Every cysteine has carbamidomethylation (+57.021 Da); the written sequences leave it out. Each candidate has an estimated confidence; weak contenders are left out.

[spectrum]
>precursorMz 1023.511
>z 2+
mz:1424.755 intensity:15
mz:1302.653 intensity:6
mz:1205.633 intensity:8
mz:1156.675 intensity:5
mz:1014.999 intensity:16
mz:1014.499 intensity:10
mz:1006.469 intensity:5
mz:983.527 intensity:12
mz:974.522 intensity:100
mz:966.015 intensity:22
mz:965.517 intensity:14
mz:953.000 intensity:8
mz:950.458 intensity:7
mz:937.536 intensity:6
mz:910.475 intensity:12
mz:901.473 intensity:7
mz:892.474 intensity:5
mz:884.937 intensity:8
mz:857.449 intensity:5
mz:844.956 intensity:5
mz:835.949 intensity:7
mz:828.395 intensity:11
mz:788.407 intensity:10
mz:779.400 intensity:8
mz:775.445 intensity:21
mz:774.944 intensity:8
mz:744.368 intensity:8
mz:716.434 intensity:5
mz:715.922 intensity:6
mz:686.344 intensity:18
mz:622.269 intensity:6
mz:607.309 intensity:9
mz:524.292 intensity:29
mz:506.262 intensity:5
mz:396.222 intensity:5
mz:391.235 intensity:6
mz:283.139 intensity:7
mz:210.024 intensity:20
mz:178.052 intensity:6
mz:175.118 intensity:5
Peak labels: 391.24 -> y3 +IMK, 506.26 -> y4 +D, 607.31 -> y5 +T, 744.37 -> y6 +H, 857.45 -> y7 +L, 1424.76 -> y12, 622.27 -> b5, 1302.65 -> b11, 828.40 -> b14^2 +HTD, 884.94 -> b15^2 +I, 950.46 -> b16^2 +M, 524.29 -> b5-H3PO4, 779.40 -> b14-H3PO4^2, 835.95 -> b15-H3PO4^2, 901.47 -> b16-H3PO4^2, 974.52 -> precursor-H3PO4^2, 1014.50 -> precursor-H2O^2, 1015.00 -> precursor-NH3^2
Hits:
1. ALRNS[Phospho]PKNEVLHTDIMK	high
PTMs: phosphorylation on S5; Elemental formula: C84H145N26O29PS; Theoretical neutral mass: 2045.0129 Da; Intensity explained: 55%; Cleavages seen: 8 of 16; Source protein: BRD4-interacting chromatin-remodeling complex-associated protein-like (Bicral, Q8CHH5); Position in protein: 972-988; Protein's organism: Mus musculus

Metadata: Derived from Mus musculus. Mass spectrometer used: Q Exactive Plus.